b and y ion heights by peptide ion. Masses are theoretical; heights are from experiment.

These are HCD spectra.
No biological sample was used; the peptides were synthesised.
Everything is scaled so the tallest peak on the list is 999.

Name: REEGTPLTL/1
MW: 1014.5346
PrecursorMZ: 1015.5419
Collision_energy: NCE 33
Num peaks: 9
233.15 263 y2+
286.15 331 b2+
415.19 999 b3+
443.29 648 y4+
472.22 220 b4+
573.26 495 b5+
670.32 127 b6+
783.40 179 b7+
884.45 564 b8+

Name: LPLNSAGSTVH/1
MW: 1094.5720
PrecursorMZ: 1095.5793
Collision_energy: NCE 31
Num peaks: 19
156.08 999 y1+
211.14 256 b2+
255.15 329 y2+
324.23 57 b3+
356.19 269 y3+
438.27 284 b4+
443.22 315 y4+
500.25 846 y5+
525.30 256 b5+
571.28 508 y6+
596.34 225 b6+
653.36 160 b7+
658.32 568 y7+
740.39 147 b8+
772.36 628 y8+
841.44 310 b9+
885.44 311 y9+
940.51 436 b10+
982.50 654 y10+

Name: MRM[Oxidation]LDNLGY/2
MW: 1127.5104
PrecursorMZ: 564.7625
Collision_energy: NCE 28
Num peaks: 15
182.08 816 y1+
239.10 999 y2+
288.15 27 b2+
332.15 25 b5++
352.19 68 y3+
389.17 203 b6++
435.18 25 b3+
445.71 196 b7++
474.23 110 b8++
548.27 74 b4+
581.26 5 y5+
663.30 211 b5+
777.34 886 b6+
890.42 858 b7+
947.44 600 b8+

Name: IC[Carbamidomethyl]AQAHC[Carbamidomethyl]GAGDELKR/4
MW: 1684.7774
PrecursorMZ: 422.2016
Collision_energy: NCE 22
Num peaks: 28
175.12 19 y1+
208.65 42 y3++
273.17 25 y4++
274.12 84 b2+
303.21 18 y2+
330.69 6 y5++
345.16 4 b3+
359.20 19 y6++
381.52 23 y10+++
394.72 5 y7++
405.20 32 y11+++
416.30 13 y3+
423.23 25 y8++
447.88 28 y12+++
471.56 729 y13+++
503.24 80 y9++
524.91 999 y14+++
545.34 13 y4+
571.23 16 b11++
571.77 60 y10++
607.29 138 y11++
635.75 7 b12++
660.37 12 y5+
671.32 81 y12++
706.84 36 y13++
717.39 33 y6+
845.45 17 y8+
1005.48 11 y9+

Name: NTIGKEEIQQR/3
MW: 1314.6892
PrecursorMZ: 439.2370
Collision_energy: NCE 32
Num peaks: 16
175.12 999 y1+
216.10 182 b2+
303.18 420 y2+
322.17 44 b6++
431.24 766 y3+
465.75 216 y7++
494.26 879 y8++
507.27 123 b9++
544.32 488 y4+
550.81 239 y9++
601.33 64 y10++
673.36 482 y5+
772.38 49 b7+
802.41 883 y6+
930.50 55 y7+
987.52 187 y8+

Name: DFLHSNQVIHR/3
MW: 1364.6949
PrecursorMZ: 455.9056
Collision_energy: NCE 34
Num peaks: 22
156.59 44 y2++
175.12 645 y1+
213.13 78 y3++
262.67 13 y4++
263.10 170 b2+
312.18 464 y2+
357.66 83 b6++
383.72 12 y6++
421.69 44 b7++
425.26 999 y3+
427.24 41 y7++
495.77 215 y8++
513.25 72 b4+
524.33 243 y4+
552.31 71 y9++
600.28 45 b5+
652.39 48 y5+
714.32 66 b6+
766.43 48 y6+
842.38 126 b7+
853.46 113 y7+
941.45 21 b8+

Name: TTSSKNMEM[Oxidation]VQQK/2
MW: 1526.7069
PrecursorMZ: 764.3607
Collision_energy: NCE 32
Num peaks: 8
147.11 235 y1+
203.10 496 b2+
275.17 451 y2+
619.80 312 y10++
663.31 520 y11++
750.35 271 b7+
909.42 411 y7+
1023.46 999 y8+

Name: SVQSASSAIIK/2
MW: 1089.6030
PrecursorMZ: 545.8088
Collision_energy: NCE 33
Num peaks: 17
147.11 478 y1+
187.11 725 b2+
260.20 527 y2+
309.69 19 y6++
315.17 233 b3+
345.21 39 y7++
373.28 224 y3+
388.73 10 y8++
402.20 37 b4+
444.32 205 y4+
452.76 48 y9++
473.24 12 b5+
531.35 373 y5+
618.38 663 y6+
689.42 474 y7+
776.45 999 y8+
904.51 490 y9+

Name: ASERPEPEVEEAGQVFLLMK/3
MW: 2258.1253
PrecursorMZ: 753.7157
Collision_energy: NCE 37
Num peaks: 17
147.11 446 y1+
159.08 84 b2+
278.15 302 y2+
391.24 206 y3+
444.22 181 b4+
448.71 122 b8++
504.32 149 y4+
541.27 82 b5+
651.39 225 y5+
670.32 494 b6+
750.46 117 y6+
767.37 86 b7+
896.41 999 b8+
935.54 216 y8+
995.48 297 b9+
1124.52 159 b10+
1253.56 70 b11+

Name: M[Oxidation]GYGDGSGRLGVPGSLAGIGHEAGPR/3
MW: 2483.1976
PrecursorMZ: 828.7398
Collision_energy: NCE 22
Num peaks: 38
175.12 30 y1+
205.06 101 b2+
329.19 75 y3+
333.67 70 y6++
362.18 28 y7++
368.13 146 b3+
400.23 135 y4+
418.72 56 y8++
425.15 29 b4+
447.23 174 y9++
482.75 118 y10++
529.27 57 y5+
534.23 85 b11++
539.29 52 y11++
540.18 191 b5+
582.81 35 y12++
583.77 327 b12++
659.85 999 y14++
666.33 153 y6+
723.35 427 y7+
737.89 41 y16++
760.86 158 b16++
796.38 352 b17++
824.89 319 b18++
836.44 104 y8+
881.43 178 b19++
893.46 493 y9+
909.94 73 b20++
964.50 274 y10+
973.02 212 y21++
978.47 74 b21++
1030.54 80 y22++
1042.99 90 b22++
1059.05 239 y23++
1077.58 38 y11+
1078.51 69 b23++
1166.53 416 b12+
1318.69 128 y14+

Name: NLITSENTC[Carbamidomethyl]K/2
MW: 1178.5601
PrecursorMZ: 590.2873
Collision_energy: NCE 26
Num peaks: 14
147.11 55 y1+
228.13 731 b2+
307.14 55 y2+
341.22 408 b3+
408.19 36 y3+
420.18 14 y7++
442.27 44 b4+
476.72 65 y8++
522.23 49 y4+
533.27 14 y9++
651.28 42 y5+
738.31 243 y6+
839.36 999 y7+
952.44 660 y8+

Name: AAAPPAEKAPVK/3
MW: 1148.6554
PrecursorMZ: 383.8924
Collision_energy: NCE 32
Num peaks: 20
143.08 346 b2+
147.11 442 y1+
214.12 109 b3+
246.18 76 y2+
311.17 842 b4+
343.23 511 y3+
371.73 29 y7++
404.22 155 b9++
408.22 113 b5+
414.27 341 y4+
420.25 999 y8++
452.75 39 b10++
479.26 244 b6+
542.37 152 y5+
608.30 59 b7+
671.41 205 y6+
736.40 42 b8+
742.45 215 y7+
807.44 53 b9+
839.50 336 y8+

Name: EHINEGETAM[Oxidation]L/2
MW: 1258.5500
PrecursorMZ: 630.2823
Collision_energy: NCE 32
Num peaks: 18
132.10 120 y1+
267.11 522 b2+
279.14 999 y2+
350.17 119 y3+
380.19 370 b3+
405.17 65 b7++
451.22 61 y4+
455.70 215 b8++
491.22 65 b9++
494.24 158 b4+
564.73 31 b10++
580.26 34 y5+
623.28 286 b5+
680.30 238 b6+
809.34 498 b7+
910.39 410 b8+
981.43 719 b9+
1128.46 154 b10+